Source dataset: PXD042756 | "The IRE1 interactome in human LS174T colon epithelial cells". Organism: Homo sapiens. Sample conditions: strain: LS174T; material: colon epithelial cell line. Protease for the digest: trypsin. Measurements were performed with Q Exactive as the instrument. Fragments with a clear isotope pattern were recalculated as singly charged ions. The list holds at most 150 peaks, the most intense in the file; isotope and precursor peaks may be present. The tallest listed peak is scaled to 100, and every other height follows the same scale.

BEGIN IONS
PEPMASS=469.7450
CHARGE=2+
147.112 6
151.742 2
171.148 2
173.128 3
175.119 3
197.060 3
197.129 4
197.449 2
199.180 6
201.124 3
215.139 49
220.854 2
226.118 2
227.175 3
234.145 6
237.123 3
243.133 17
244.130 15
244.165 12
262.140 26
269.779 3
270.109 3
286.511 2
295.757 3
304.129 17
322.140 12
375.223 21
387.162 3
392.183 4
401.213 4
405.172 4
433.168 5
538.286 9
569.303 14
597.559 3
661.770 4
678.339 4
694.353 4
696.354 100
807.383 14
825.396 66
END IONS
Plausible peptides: {"IEGTYIDK": "98%"}
Mods: none
Elemental formula: C42H67N9O15
Monoisotopic mass: 937.4757 Da
Precursor mass error: -0.2 ppm
Bonds covered: 6 of 7
Precursor neutral mass: 937.475 Da
Termini: one end was not made by the enzyme
Peak identities: 147.112: y1, 215.139: a2, 243.133: b2, 244.130: y2-H2O, 262.140: y2, 304.129: GTY-H2O internal, 322.140: GTY internal, 375.223: y3, 392.183: YID internal, 538.286: y4, 678.339: y6-H2O, 696.354: y6, 807.383: y7-H2O, 825.396: y7